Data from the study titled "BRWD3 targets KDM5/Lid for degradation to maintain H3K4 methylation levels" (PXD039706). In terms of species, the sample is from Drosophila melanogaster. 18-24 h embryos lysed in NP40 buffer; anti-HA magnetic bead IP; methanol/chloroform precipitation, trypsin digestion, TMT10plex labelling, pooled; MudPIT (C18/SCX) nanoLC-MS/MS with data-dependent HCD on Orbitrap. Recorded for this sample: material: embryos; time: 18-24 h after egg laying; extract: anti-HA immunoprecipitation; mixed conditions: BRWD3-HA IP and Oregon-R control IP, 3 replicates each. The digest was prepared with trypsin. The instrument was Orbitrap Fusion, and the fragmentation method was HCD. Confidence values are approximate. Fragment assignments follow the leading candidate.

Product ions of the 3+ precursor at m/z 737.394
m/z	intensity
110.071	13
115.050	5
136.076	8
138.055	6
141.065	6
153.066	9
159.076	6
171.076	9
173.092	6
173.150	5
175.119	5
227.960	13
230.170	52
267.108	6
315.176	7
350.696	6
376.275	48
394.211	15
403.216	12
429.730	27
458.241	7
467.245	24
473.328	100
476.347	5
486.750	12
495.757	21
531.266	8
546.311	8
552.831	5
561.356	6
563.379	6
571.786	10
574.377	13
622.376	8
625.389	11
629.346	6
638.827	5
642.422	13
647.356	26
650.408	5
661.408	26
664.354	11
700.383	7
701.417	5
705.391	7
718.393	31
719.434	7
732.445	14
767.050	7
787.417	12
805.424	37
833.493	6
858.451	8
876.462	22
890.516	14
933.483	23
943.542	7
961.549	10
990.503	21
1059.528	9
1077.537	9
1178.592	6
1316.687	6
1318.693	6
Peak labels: 376.275 -> y1 +K[TMT6plex], 473.328 -> y2 +P, 574.377 -> y3 +T, 661.408 -> y4 +S, 732.445 -> y5 +A, 833.493 -> y6 +T, 890.516 -> y7 +G, 961.549 -> y8 +A, 546.311 -> b3 +[TMT6plex]-QST, 647.356 -> b4 +T, 718.393 -> b5 +A, 805.424 -> b6 +S, 876.462 -> b7 +A, 933.483 -> b8 +G, 990.503 -> b9 +G, 1077.537 -> b10 +S, 1178.592 -> b11 +T, 943.542 -> y8-H2O, 629.346 -> b4-H2O, 700.383 -> b5-H2O, 787.417 -> b6-H2O, 858.451 -> b7-H2O, 1059.528 -> b10-H2O, 115.050 -> GG internal, 141.065 -> AS-H2O internal, 159.076 -> AS internal, 173.092 -> TA internal, 230.170 -> tag ion
Proposed peptide: [TMT6plex]-QSTTASAGGSTAAGTASTPK[TMT6plex]
P(correct): 98%
Share of listed intensity explained: 61%
Backbone bonds with an ion: 17 of 19
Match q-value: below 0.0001
Source protein: Ubiquitin carboxyl-terminal hydrolase calypso (caly, Q7K5N4)
Residues: 419-438
Organism: Drosophila melanogaster
Precursor neutral mass: 2209.160 Da